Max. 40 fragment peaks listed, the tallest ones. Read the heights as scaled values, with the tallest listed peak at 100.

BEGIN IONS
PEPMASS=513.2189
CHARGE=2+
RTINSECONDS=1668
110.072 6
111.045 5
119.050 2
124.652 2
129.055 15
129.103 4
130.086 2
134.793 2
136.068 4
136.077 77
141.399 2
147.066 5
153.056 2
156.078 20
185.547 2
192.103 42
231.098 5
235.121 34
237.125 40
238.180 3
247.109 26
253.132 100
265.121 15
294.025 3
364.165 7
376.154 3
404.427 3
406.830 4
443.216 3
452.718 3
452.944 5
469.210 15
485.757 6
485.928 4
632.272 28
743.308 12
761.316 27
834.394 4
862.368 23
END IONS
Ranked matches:
1. YTEYSEPH, 0.99
Modified residues: none
Mass error: +9.2 ppm
Bonds covered: 6 of 7
Protein match: Myocyte-specific enhancer factor 2B (MEF2B, Q02080)
Residues: 69-76
Order not shown by the fragments: S5-E6
Fragment annotation: 156.078 (y1); 253.132 (y2); 469.210 (y4); 632.272 (y5); 761.316 (y6); 862.368 (y7); 265.121 (b2); 235.121 (y2-18); 364.165 (y3-18); 743.308 (y6-18); 247.109 (b2-18); 376.154 (b3-18); 237.125 (a2); 231.098 (internal TE); 110.072 (imm(H)); 136.077 (imm(Y))

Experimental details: Organism of origin: Homo sapiens. Ion dissociation was performed by HCD.